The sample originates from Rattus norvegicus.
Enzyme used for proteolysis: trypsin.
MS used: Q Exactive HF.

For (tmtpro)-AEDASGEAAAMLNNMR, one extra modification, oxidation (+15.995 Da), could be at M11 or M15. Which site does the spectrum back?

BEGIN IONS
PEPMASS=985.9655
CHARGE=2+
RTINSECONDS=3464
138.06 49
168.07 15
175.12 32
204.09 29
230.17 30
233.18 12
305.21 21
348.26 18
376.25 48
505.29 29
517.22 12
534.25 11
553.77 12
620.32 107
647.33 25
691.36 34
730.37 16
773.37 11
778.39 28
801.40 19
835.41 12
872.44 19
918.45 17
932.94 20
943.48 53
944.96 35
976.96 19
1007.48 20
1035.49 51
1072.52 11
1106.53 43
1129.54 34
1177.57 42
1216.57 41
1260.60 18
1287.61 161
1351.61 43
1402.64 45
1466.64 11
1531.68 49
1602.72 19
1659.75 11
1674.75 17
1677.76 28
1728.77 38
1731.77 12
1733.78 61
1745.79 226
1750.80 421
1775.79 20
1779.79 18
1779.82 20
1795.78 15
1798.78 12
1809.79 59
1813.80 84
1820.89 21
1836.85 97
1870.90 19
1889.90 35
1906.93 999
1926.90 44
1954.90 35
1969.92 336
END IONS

It is on M11, making the peptide (tmtpro)-AEDASGEAAAM(ox)LNNMR. M11, not M15, is consistent with y4 at 534.25 and y5 at 647.33.

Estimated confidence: 99%
Fragment annotation: y1 = 175.12; cleaved tag = 305.21; a1 = 348.26; b1 = 376.25; b2 = 505.29; y4-NH3 = 517.22; y4 = 534.25; b3 = 620.32; y5 = 647.33; b4 = 691.36; y6-CH4SO = 730.37; b5 = 778.39; y7-CH4SO = 801.40; b6 = 835.41; y8-CH4SO = 872.44; y9-CH4SO = 943.48; precursor-H2O²⁺ = 976.96; y9 = 1007.48; b8 = 1035.49; y10-CH4SO = 1072.52; b9 = 1106.53; y11-CH4SO = 1129.54; b10 = 1177.57; y12-CH4SO = 1216.57; b11-CH4SO = 1260.60; y13-CH4SO = 1287.61; y13 = 1351.61; y14-CH4SO = 1402.64; y14 = 1466.64; y15-CH4SO = 1531.68; b15-NH3 = 1779.79